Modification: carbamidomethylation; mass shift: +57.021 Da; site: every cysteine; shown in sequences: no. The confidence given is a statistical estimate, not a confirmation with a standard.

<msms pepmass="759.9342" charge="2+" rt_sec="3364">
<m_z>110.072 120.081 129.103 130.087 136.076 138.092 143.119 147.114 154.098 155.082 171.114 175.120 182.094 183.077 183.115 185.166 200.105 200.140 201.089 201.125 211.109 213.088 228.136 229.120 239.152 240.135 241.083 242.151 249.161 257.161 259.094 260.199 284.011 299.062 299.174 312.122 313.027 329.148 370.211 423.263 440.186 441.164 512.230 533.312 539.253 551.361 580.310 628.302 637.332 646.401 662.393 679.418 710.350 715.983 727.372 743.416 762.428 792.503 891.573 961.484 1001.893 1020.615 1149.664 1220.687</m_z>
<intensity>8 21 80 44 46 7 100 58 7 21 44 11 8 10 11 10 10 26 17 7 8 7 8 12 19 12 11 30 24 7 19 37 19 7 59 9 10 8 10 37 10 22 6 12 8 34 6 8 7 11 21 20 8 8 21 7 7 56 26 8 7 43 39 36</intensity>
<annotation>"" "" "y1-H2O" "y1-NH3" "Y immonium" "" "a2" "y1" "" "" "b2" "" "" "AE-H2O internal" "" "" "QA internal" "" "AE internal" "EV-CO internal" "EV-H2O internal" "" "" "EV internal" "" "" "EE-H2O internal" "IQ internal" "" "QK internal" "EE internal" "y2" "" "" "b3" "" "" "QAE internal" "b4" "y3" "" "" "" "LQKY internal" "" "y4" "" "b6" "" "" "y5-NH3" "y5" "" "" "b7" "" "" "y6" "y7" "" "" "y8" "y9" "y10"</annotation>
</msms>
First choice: GIQAEEVLQKYLK [99%]
Explained intensity: 73% | Bond coverage: 11 of 12 | Protein's organism: Homo sapiens | Neutral mass: 1517.854 Da

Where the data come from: The specimen is from Homo sapiens. Cleavage enzyme: trypsin. Ion dissociation was performed by HCD.